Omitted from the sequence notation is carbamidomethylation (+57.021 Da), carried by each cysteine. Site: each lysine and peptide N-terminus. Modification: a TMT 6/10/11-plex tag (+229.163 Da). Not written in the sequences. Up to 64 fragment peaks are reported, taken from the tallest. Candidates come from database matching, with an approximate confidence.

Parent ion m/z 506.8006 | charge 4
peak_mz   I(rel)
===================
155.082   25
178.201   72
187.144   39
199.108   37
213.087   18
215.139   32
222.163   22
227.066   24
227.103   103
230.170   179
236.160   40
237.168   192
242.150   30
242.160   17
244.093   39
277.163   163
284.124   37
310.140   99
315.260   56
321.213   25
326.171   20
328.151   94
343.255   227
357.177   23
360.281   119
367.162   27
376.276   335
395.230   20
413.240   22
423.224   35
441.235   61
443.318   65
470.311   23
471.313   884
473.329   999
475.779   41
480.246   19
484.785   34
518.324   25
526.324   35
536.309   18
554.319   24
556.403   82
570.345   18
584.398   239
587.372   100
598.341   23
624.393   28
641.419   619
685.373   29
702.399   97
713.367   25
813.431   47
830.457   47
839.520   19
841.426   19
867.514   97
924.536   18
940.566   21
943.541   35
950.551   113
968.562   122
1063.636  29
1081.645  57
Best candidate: LQLGPETLLQDNPK
Match probability: 99%
Modifications: only the fixed ones
Molecular formula: C85[13C]8H156N20[15N]2O27
Share of listed intensity explained: 86%
Cleavages seen: 12 of 13
From protein: Alpha-methylacyl-CoA racemase (Amacr, O09174)
Location: 87-100
Protein's organism: Mus musculus
Observed mass: 2023.173 Da
Matched peaks: 473.329 = y2, 471.313 = b2, 641.419 = b4, 376.276 = y1, 584.398 = b3, 343.255 = b1, 237.168 = y2^2+, 230.170 = cleaved tag, 968.562 = b7, 950.551 = b7-H2O, 227.103 = internal PE, 587.372 = y3, 310.140 = internal PET-H2O, 702.399 = y4, 867.514 = b6, 328.151 = internal PET, 556.403 = a3, 443.318 = a2, 441.235 = internal PETL, 1081.645 = b8, 315.260 = a1, 813.431 = y5-NH3, 830.457 = y5, 187.144 = internal TL-CO, 244.093 = internal QD, 199.108 = internal PE-CO, 284.124 = internal GPE, 943.541 = y6, 215.139 = internal TL, 242.150 = internal QL, 1063.636 = b8-H2O, 685.373 = y4-NH3, 624.393 = b4-NH3, 155.082 = internal GP, 554.319 = internal PETLL, 357.177 = internal LQD, 940.566 = a7, 839.520 = a6, 570.345 = y3-NH3

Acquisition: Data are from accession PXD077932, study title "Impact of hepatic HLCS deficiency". Sample species: Mus musculus. The sample: run type: fraction series; material: liver; genotype: Hlcs floxed; time: 24 h fasted; tmt mix: eGFP-injected control and iCre-injected Hlcs liver knockout; fraction: 8. The protease used was trypsin. Fragmentation by HCD; spectra measured on Orbitrap Fusion Lumos.